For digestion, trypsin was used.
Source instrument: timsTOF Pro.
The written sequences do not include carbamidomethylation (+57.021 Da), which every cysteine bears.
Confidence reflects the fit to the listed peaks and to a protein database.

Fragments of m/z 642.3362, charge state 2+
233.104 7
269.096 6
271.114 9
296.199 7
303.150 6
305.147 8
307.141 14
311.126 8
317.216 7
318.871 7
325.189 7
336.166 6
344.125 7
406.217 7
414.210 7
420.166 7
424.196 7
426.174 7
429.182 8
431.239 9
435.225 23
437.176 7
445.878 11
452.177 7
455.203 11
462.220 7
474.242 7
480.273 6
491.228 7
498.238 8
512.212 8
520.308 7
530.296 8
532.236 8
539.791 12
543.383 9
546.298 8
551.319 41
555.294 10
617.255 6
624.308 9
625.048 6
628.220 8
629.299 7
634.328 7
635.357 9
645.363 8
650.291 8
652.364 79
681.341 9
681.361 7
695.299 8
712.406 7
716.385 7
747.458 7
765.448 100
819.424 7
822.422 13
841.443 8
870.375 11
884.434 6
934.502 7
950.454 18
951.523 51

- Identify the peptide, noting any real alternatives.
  {"GSSTWLTAYVAK": 0.99}

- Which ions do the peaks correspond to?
  y3 (317.216), y4 (480.273), y5 (551.319), y6 (652.364), y7 (765.448), y8-NH3 (934.502), y8 (951.523)